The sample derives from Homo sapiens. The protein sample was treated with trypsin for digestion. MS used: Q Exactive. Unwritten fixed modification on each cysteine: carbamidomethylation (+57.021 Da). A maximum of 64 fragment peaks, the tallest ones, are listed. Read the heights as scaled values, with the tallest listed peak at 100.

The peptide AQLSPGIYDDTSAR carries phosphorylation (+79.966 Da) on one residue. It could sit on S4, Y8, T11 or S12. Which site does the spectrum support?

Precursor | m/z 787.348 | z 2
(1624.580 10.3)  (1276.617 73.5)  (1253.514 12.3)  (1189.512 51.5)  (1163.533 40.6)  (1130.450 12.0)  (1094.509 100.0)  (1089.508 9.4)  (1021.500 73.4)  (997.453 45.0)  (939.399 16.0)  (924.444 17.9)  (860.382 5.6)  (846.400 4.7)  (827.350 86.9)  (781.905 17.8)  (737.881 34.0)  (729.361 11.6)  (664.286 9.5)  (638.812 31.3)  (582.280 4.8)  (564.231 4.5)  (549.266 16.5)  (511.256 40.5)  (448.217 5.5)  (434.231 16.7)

ion(s): y7 at 827.350, y9 at 997.453 and y10 at 1094.509 | fits: S4 | does not fit: Y8. Looking at y7 at 827.350, y9 at 997.453 and y10 at 1094.509, the match is with S4, not with T11. The observation of y7 at 827.350, y9 at 997.453 and y10 at 1094.509 is consistent with S4 and inconsistent with S12. The site is S4: AQLS[Phospho]PGIYDDTSAR.

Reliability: 0.99
Assigned peaks: 434.23 y4, 549.27 y5, 664.29 y6, 827.35 y7, 997.45 y9, 1094.51 y10, 1163.53 y11-H3PO4, 1276.62 y12-H3PO4, 638.81 y12-H3PO4++